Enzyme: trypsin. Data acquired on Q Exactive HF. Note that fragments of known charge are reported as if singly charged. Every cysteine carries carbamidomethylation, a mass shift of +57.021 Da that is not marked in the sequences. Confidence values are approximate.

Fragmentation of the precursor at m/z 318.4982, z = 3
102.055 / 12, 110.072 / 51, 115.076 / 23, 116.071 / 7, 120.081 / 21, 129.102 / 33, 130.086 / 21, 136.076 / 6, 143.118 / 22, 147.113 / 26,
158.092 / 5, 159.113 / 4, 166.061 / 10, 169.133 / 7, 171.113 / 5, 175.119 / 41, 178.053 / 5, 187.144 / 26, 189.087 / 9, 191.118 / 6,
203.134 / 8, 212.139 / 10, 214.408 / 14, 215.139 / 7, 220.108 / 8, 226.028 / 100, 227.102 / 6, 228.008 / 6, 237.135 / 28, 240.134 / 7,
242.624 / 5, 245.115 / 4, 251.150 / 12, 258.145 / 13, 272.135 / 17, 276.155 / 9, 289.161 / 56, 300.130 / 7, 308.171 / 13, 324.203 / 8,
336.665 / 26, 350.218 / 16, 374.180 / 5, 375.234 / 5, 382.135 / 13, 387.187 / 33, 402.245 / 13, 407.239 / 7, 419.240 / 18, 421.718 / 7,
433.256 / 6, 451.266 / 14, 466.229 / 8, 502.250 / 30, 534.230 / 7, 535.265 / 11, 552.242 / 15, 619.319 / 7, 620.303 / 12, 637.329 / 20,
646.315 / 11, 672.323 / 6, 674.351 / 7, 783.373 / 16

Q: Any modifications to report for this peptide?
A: Negative.

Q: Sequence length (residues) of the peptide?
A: It has 8 residues.

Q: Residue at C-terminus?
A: Arginine (R)

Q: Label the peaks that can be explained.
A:
175.119: y1 +R
289.161: y2 +N
402.245: y3 +L
646.315: y5 +ED
783.373: y6 +H
171.113: b2 +GL
308.171: b3 +H
552.242: b5 +ED
158.092: y1-NH3
272.135: y2-NH3
534.230: b5-H2O
143.118: a2
382.135: HED internal
102.055: immonium E
110.072: immonium H

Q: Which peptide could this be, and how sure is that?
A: {"GLHEDLNR": 0.98}

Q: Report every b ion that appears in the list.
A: b2, b3 and b5.